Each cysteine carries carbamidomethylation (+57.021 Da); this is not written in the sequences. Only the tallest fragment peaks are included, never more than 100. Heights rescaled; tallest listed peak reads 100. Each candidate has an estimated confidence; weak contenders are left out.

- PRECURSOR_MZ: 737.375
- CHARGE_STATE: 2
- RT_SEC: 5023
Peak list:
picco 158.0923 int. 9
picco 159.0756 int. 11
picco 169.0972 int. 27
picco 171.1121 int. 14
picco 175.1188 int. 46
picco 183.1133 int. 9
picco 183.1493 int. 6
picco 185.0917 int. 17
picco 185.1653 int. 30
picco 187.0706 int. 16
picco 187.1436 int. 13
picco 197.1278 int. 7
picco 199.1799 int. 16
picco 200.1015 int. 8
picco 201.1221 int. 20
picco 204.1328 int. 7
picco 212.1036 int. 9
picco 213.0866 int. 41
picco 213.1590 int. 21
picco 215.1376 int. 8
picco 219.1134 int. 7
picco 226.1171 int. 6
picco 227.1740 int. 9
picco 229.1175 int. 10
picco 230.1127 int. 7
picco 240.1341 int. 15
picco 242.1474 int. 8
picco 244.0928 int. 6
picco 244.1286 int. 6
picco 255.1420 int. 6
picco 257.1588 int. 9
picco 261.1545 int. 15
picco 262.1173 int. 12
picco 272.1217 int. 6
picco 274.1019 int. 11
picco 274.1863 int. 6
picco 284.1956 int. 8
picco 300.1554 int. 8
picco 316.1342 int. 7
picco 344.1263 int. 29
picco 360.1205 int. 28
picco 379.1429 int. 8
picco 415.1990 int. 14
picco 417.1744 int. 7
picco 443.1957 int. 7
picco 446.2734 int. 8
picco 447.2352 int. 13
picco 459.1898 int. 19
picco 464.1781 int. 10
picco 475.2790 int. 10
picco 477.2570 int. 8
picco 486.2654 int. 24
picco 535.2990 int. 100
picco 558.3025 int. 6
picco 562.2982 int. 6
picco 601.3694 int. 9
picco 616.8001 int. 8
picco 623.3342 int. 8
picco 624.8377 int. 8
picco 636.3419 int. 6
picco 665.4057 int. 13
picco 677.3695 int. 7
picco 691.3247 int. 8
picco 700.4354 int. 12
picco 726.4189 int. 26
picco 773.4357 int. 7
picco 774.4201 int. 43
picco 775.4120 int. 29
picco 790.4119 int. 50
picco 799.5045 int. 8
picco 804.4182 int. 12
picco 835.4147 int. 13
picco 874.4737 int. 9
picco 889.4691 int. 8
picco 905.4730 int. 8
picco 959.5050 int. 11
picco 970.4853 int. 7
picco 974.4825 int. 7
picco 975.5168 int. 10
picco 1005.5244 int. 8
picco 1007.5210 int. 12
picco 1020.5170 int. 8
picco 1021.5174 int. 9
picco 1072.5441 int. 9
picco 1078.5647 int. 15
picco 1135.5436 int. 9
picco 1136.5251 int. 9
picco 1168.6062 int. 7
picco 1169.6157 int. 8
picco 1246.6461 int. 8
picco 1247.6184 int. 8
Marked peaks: 242.1474 = b3, 244.1286 = y2-NH3, 261.1545 = y2, 475.2790 = y4, 616.8001 = y11++, 790.4119 = y7, 889.4691 = y8, 1020.5170 = y9, 1021.5174 = y9 isotope, 1135.5436 = y10
Ranking:
1. AGLPDMVPAM(ox)TINK	fair, 75%
2. AGLPDM(ox)VPAMTINK	speculative, 15%
The doubt is over which residue is modified.
Organism: Cupriavidus metallidurans
Measured neutral mass: 1472.735 Da

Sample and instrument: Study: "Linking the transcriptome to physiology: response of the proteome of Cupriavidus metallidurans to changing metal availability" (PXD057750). The sample was sourced from Cupriavidus metallidurans CH34. Experimental condition: medium: Tris-buffered mineral salt medium with sodium gluconate. Proteolysis: trypsin. Instrument used: Orbitrap Exploris 480. Fragmentation used: HCD.